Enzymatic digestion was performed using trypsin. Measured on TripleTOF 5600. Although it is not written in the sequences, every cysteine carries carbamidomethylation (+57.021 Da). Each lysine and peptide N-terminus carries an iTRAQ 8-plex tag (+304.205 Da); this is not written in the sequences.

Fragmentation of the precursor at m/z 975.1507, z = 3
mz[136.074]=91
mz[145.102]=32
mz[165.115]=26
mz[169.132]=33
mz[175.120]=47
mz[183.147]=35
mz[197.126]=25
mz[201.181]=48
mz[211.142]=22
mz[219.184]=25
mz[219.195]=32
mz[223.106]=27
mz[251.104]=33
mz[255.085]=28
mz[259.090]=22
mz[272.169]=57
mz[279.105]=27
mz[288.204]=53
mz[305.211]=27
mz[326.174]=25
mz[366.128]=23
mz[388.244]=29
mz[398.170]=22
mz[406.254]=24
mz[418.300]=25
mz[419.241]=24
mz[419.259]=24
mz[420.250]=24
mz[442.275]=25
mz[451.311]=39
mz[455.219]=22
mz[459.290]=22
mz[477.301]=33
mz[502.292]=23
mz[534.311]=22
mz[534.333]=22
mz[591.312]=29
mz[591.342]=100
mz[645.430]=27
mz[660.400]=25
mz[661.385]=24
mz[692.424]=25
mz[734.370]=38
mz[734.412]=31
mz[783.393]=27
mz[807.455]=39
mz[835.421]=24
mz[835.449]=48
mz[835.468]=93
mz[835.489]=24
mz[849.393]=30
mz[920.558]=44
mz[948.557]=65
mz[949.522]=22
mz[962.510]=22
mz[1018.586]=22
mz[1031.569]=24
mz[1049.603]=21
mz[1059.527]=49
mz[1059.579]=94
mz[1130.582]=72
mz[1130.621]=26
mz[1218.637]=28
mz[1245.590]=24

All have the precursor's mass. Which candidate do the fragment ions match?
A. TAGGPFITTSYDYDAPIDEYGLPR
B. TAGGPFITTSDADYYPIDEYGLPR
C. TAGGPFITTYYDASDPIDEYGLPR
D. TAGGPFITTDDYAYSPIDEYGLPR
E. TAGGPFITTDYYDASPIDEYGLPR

Option A: TAGGPFITTSYDYDAPIDEYGLPR. Matched b and y fragment ions: 16 for A, 14 for B, 14 for C, 14 for D and 14 for E.

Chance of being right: 99%
Ion assignments: 591.342 (b4), 835.468 (b6), 136.074 (Y immonium), 1130.582 (y10), 948.557 (b7), 272.169 (y2), 1059.527 (y9), 175.120 (y1), 734.370 (y6), 477.301 (b2), 849.393 (y7), 305.211 (whole tag), 442.275 (y4), 1031.569 (b8-H2O), 406.254 (b1), 1245.590 (y11), 366.128 (int SYD), 459.290 (b2-H2O), 962.510 (y8), 534.311 (b3), 1049.603 (b8)